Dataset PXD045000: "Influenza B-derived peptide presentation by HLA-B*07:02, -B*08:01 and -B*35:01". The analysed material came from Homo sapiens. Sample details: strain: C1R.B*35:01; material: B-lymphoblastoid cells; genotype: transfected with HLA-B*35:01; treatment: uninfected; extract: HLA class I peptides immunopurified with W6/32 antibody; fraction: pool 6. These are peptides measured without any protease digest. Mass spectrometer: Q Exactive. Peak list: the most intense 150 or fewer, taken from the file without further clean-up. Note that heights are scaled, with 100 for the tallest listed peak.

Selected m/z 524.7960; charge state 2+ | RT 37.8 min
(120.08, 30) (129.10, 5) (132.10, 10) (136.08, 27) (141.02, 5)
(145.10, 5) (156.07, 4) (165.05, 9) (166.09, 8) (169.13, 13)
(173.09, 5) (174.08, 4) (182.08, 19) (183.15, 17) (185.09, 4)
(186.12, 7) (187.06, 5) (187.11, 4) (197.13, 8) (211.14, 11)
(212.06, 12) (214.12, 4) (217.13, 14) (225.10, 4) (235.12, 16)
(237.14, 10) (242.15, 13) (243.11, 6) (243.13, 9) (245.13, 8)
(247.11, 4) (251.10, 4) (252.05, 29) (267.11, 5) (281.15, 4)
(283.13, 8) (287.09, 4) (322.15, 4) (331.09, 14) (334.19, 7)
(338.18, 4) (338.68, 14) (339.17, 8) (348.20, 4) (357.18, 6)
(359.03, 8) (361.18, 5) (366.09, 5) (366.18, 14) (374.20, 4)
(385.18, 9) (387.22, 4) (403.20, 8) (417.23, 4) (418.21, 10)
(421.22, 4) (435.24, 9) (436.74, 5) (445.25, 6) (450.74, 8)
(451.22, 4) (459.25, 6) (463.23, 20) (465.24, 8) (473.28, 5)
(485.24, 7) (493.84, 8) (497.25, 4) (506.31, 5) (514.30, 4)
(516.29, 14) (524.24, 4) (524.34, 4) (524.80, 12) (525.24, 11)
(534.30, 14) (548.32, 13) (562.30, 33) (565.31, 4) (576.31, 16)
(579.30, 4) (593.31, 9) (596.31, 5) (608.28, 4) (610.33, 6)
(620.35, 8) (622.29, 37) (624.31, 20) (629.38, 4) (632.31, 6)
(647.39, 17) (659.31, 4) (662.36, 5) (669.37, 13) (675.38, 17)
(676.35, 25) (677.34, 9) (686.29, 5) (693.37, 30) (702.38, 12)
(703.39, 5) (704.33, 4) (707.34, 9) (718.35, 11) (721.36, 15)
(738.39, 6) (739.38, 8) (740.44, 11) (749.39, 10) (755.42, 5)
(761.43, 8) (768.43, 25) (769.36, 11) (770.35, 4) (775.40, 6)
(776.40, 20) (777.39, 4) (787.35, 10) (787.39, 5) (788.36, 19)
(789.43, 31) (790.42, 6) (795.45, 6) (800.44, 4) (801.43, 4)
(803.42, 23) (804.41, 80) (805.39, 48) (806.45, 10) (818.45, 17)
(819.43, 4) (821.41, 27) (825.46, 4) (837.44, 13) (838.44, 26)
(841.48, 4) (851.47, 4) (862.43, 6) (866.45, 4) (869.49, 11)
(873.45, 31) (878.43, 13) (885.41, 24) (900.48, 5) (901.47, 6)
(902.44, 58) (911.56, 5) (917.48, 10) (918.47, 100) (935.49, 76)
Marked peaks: y(1)+ +L at 132.10, y(3)+ +NQ at 374.20, y(5)+ +HV at 610.33, y(6)+ +E at 739.38, y(7)+ +V at 838.44, y(8)+ +P at 935.49, b(2)+ +LP at 211.14, b(5)+ +VEH at 576.31, b(6)+ +V at 675.38, b(7)+ +N at 789.43, b(8)+ +Q at 917.48, b(8)++ at 459.25, y(2)-H2O+ at 242.15, y(2)-NH3+ at 243.13, y(3)-NH3+ at 357.18, y(5)-NH3+ at 593.31, y(6)-H2O+ at 721.36, y(6)-H2O++ at 361.18, y(7)-NH3+ at 821.41, y(8)-NH3+ at 918.47, b(8)-NH3++ at 450.74, a(2)+ at 183.15, a(5)+ at 548.32, a(6)+ at 647.39, a(7)+ at 761.43, int VEH at 366.18, int PVEH at 463.23, int VEHV at 465.24, int PVEHV at 562.30
Ranked matches:
1. LPVEHVNQL - 99%
Mods: none
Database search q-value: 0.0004
Organism: Homo sapiens
Neutral mass: 1047.577 Da
Probably mixed in: FPSSNVHVY, charge 2, m/z 525.26; its peaks: y(1)+ at 182.08, b(2)+ at 245.13, y(2)+ at 281.15, y(3)+ at 418.21, b(6)+ at 632.31, y(6)+ at 718.35, b(7)+ at 769.36, y(7)+ at 805.39, y(8)+ at 902.44